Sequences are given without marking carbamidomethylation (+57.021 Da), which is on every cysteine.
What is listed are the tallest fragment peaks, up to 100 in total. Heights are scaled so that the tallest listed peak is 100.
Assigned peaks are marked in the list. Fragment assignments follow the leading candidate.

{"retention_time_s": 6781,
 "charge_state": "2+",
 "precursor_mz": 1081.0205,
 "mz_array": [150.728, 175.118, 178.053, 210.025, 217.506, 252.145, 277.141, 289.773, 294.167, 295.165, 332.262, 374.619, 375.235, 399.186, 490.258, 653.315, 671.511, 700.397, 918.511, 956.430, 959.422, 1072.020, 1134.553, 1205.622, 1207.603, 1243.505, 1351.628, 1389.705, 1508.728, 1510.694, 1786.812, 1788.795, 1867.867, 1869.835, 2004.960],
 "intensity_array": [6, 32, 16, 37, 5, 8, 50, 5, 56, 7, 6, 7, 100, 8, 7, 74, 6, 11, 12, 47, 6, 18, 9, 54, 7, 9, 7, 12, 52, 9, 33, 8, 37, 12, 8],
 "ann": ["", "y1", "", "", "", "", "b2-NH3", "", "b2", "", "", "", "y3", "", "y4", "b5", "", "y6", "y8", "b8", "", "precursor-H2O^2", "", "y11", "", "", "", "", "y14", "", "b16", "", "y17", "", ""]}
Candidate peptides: {"HRPFDTSDASEFAPLDLSR": "90%"}
Matched intensity: 75% | Bond coverage: 8 of 18 | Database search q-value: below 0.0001 | Source protein: Uncharacterized protein (LtaPh_3549900, A0A640KU21) | Position in protein: 270-288 | Organism: Leishmania tarentolae | Precursor neutral mass: 2160.026 Da

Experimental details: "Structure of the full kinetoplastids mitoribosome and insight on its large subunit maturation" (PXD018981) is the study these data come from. Species in the dataset: Leishmania tarentolae and Trypanosoma cruzi cruzi. Proteins were digested with trypsin. MS instrument: Q Exactive | fragmentation: HCD.